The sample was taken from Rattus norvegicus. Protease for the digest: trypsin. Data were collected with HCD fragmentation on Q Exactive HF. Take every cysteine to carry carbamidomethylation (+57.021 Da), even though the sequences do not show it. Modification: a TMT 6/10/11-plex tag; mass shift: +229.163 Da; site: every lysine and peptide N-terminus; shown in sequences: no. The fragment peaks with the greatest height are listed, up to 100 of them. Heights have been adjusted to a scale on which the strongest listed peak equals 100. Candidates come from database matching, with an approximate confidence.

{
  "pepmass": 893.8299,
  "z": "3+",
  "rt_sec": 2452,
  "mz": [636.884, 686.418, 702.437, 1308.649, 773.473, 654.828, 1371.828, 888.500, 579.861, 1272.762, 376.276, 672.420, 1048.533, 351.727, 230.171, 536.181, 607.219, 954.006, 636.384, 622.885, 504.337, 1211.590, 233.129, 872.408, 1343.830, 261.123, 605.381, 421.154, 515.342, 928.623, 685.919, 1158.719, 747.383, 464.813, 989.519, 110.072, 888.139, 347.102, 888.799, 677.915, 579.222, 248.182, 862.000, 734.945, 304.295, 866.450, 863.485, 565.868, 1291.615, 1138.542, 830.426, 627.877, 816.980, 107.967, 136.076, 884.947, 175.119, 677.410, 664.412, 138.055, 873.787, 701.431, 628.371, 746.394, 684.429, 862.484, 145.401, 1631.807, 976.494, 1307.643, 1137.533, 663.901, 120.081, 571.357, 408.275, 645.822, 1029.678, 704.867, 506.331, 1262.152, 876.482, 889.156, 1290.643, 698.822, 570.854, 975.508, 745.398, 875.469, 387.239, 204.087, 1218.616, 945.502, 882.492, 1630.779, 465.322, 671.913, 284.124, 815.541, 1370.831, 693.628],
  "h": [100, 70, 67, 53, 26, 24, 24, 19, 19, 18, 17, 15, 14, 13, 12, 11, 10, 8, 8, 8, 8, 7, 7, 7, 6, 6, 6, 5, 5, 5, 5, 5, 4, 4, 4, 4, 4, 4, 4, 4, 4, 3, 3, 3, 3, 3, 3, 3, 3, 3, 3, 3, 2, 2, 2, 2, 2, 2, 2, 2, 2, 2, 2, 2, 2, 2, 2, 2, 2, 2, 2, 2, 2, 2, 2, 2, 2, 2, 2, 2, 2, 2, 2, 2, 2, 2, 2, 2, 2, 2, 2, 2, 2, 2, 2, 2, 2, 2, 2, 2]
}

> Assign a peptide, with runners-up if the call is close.
KDLLTENVPYCDAPTQK, confident

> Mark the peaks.
m/z 376.276: y1
m/z 504.337: y2
m/z 605.381: y3
m/z 702.437: y4
m/z 773.473: y5
m/z 387.239: y5^2
m/z 888.500: y6
m/z 1048.533: y7
m/z 1211.590: y8
m/z 1308.649: y9
m/z 654.828: y9^2
m/z 351.727: b2^2
m/z 815.541: b3
m/z 408.275: b3^2
m/z 928.623: b4
m/z 464.813: b4^2
m/z 1029.678: b5
m/z 515.342: b5^2
m/z 1158.719: b6
m/z 579.861: b6^2
m/z 1272.762: b7
m/z 636.884: b7^2
m/z 1371.828: b8
m/z 686.418: b8^2
m/z 734.945: b9^2
m/z 954.006: b12^2
m/z 989.519: b13^2
m/z 684.429: y4-H2O
m/z 1290.643: y9-H2O
m/z 1291.615: y9-NH3
m/z 645.822: y9-H2O^2
m/z 506.331: b5-H2O^2
m/z 570.854: b6-H2O^2
m/z 627.877: b7-H2O^2
m/z 628.371: b7-NH3^2
m/z 677.410: b8-H2O^2
m/z 945.502: b12-NH3^2
m/z 1343.830: a8
m/z 233.129: internal PY-CO
m/z 261.123: internal PY
m/z 284.124: internal DAP
m/z 347.102: internal CDA
m/z 421.154: internal PYC
m/z 536.181: internal PYCD
m/z 607.219: internal PYCDA
m/z 136.076: Imm-Y
m/z 230.171: whole tag
m/z 571.357: b6-H2O^2 13C
m/z 677.915: b8-H2O^2 13C

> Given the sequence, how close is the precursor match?
Calc. m/z 893.8259, error +4.5 ppm.

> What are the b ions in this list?
b2, b3, b4, b5, b6, b7, b8, b9, b12 and b13.

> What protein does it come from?
Complex III assembly factor LYRM7 (Lyrm7, B4F7A1), residues 87 to 103 (shared; other genes: 1).

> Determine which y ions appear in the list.
y1, y2, y3, y4, y5, y6, y7, y8 and y9.